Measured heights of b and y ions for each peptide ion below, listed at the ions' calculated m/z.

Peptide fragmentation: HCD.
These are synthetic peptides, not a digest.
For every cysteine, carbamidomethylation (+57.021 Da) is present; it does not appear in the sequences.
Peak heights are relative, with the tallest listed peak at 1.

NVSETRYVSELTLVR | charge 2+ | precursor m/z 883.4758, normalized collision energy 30
668.883; 1.00 y_11++
175.119; 0.94 y_1
1165.548; 0.35 b_10
601.403; 0.33 y_5
214.119; 0.31 b_2
1079.609; 0.31 y_9
817.478; 0.27 y_7
1591.833; 0.25 b_14
949.474; 0.13 b_8
1379.680; 0.12 b_12
687.342; 0.11 b_6
916.546; 0.10 y_8
690.344; 0.10 b_12++
1492.764; 0.09 b_13
583.278; 0.08 b_10++
488.319; 0.07 y_4
733.404; 0.07 y_12++

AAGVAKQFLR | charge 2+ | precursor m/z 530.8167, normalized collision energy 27
459.780; 1.00 y_8++
762.462; 0.69 y_6
495.298; 0.49 y_9++
691.425; 0.32 y_5
299.171; 0.30 b_4
563.330; 0.28 y_4
175.119; 0.25 y_1
200.103; 0.20 b_3
143.081; 0.15 b_2
918.552; 0.15 y_8
381.735; 0.13 y_6++
370.208; 0.12 b_5
431.269; 0.10 y_7++
435.271; 0.08 y_3
626.362; 0.07 b_7
288.203; 0.05 y_2
886.515; 0.05 b_9

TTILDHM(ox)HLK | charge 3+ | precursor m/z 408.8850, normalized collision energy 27
511.776; 1.00 y_8++
455.234; 0.73 y_7++
562.300; 0.49 y_9++
203.103; 0.34 b_2
796.377; 0.31 y_6
147.113; 0.25 y_1
341.179; 0.24 y_5++
341.182; 0.24 b_6++
398.692; 0.23 y_6++
909.461; 0.20 y_7
260.197; 0.19 y_2
681.350; 0.18 y_5
681.357; 0.18 b_6
544.291; 0.10 y_4
544.298; 0.10 b_5
397.256; 0.06 y_3

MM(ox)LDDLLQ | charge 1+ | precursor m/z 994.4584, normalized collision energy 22
848.389; 1.00 b_7
735.305; 0.78 b_6
622.221; 0.24 b_5
507.194; 0.12 b_4
716.383; 0.10 y_6
279.083; 0.06 b_2
392.167; 0.05 b_3
603.298; 0.03 y_5
260.160; 0.02 y_2
863.418; 0.02 y_7
488.271; 0.02 y_4
373.245; 0.01 y_3
147.076; 0.01 y_1

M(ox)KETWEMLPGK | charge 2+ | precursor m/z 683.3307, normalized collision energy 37
301.187; 1.00 y_3
204.134; 0.35 y_2
147.113; 0.32 y_1
276.138; 0.12 b_2
414.271; 0.08 y_4
961.481; 0.07 y_8
692.307; 0.06 b_5
821.350; 0.05 b_6
674.354; 0.05 y_6
405.180; 0.04 b_3
860.433; 0.04 y_7
952.390; 0.03 b_7
545.312; 0.03 y_5

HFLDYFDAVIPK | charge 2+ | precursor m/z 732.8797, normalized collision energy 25
244.166; 1.00 y_2
1221.594; 0.61 b_10
285.135; 0.47 b_2
1180.625; 0.41 y_10
1108.510; 0.36 b_9
1327.693; 0.14 y_11
1067.541; 0.13 y_9
1009.441; 0.13 b_8
938.404; 0.11 b_7
513.246; 0.10 b_4
357.250; 0.10 y_3
952.514; 0.08 y_8
527.355; 0.08 y_5
398.219; 0.06 b_3
505.224; 0.06 b_8++
554.759; 0.05 b_9++
147.113; 0.04 y_1
676.309; 0.04 b_5
823.377; 0.03 b_6
789.451; 0.03 y_7
642.382; 0.03 y_6
469.706; 0.02 b_7++
611.301; 0.02 b_10++
664.350; 0.02 y_11++
456.318; 0.01 y_4

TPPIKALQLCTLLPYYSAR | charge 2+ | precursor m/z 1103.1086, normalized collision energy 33
756.367; 1.00 y_6
1052.585; 0.55 y_18++
1243.614; 0.45 y_10
1356.698; 0.43 y_11
1484.757; 0.35 y_12
296.160; 0.32 b_3
869.452; 0.30 y_7
608.377; 0.26 b_6
1597.841; 0.25 y_13
1668.878; 0.25 y_14
199.108; 0.25 b_2
721.461; 0.22 b_7
409.245; 0.21 b_4
1083.583; 0.20 y_9
1004.058; 0.20 y_17++
898.990; 0.19 y_15++
849.519; 0.16 b_8
982.536; 0.14 y_8
962.603; 0.13 b_9
537.340; 0.13 b_5
1449.850; 0.11 b_13
175.119; 0.11 y_1
333.188; 0.11 y_3
496.251; 0.07 y_4
1336.766; 0.07 b_12
1796.973; 0.05 y_15
246.156; 0.04 y_2
1122.634; 0.04 b_10
659.315; 0.04 y_5
1223.682; 0.03 b_11
955.532; 0.01 y_16++

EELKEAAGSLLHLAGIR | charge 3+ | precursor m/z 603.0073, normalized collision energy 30
529.346; 1.00 y_5
666.405; 0.95 y_6
654.375; 0.93 y_13++
333.706; 0.93 y_6++
416.262; 0.74 y_4
589.854; 0.68 y_12++
718.423; 0.62 y_14++
259.092; 0.46 b_2
554.335; 0.39 y_11++
639.838; 0.33 b_12++
175.119; 0.32 y_1
779.489; 0.30 y_7
345.224; 0.25 y_3
774.965; 0.21 y_15++
390.248; 0.18 y_7++
518.817; 0.18 y_10++
1141.610; 0.16 b_11
696.380; 0.16 b_13++
1028.526; 0.15 b_10
915.442; 0.13 b_9
629.314; 0.12 b_5
731.899; 0.10 b_14++
372.177; 0.10 b_3
1036.626; 0.08 y_10
315.161; 0.06 b_5++
760.409; 0.06 b_15++
490.306; 0.05 y_9++
571.309; 0.05 b_11++

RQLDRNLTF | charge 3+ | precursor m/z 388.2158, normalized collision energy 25
166.086; 1.00 y_1
499.281; 0.92 b_8++
448.757; 0.56 b_7++
392.215; 0.52 b_6++
267.134; 0.09 y_2
335.193; 0.08 b_5++
513.278; 0.07 b_4
285.167; 0.05 b_2

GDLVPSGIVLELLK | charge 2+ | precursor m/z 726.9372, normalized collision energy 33
286.140; 1.00 b_3
1068.666; 0.51 y_10
534.837; 0.20 y_10++
385.208; 0.08 b_4
971.614; 0.07 y_9
714.476; 0.06 y_6
615.408; 0.06 y_5
502.324; 0.06 y_4
884.582; 0.05 y_8
173.056; 0.04 b_2
373.281; 0.04 y_3
147.113; 0.03 y_1
260.197; 0.03 y_2
827.560; 0.01 y_7
584.371; 0.01 y_11++
1167.735; 0.01 y_11
482.261; 0.01 b_5
739.398; 0.01 b_8
414.284; 0.01 y_7++

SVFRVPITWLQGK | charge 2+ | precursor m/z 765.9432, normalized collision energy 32
1199.693; 1.00 b_10
204.134; 0.94 y_2
1086.609; 0.91 b_9
900.530; 0.80 b_8
332.193; 0.61 y_3
1327.752; 0.59 b_11
445.277; 0.46 y_4
799.482; 0.45 b_7
589.346; 0.30 b_5
942.541; 0.30 y_8
490.277; 0.29 b_4
147.113; 0.25 y_1
631.356; 0.23 y_5
732.404; 0.21 y_6
1384.774; 0.17 b_12
187.108; 0.14 b_2
543.808; 0.12 b_9++
450.769; 0.08 b_8++
1041.609; 0.08 y_9
672.893; 0.08 y_11++
600.350; 0.07 b_10++
1344.779; 0.05 y_11
692.890; 0.05 b_12++
1197.710; 0.04 y_10
686.398; 0.03 b_6
334.176; 0.03 b_3
521.308; 0.03 y_9++
599.359; 0.03 y_10++

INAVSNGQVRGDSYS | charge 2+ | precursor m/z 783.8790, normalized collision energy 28
784.395; 1.00 b_8
1169.518; 0.92 y_11
299.171; 0.77 b_3
228.134; 0.45 b_2
1268.587; 0.25 y_12
1082.486; 0.23 y_10
1339.624; 0.21 y_13
968.443; 0.19 y_9
684.295; 0.14 y_6
398.240; 0.10 b_4
727.337; 0.06 y_14++
731.358; 0.05 b_14++
269.113; 0.05 y_2
1453.667; 0.04 y_14
911.422; 0.04 y_8
670.315; 0.04 y_13++
1039.564; 0.04 b_10

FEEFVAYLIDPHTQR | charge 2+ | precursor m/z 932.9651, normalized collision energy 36
638.337; 1.00 y_5
277.118; 0.31 b_2
406.161; 0.21 b_3
1213.632; 0.11 y_10
979.532; 0.06 y_8
1142.595; 0.06 y_9
553.229; 0.04 b_4
175.119; 0.03 y_1
753.364; 0.03 y_6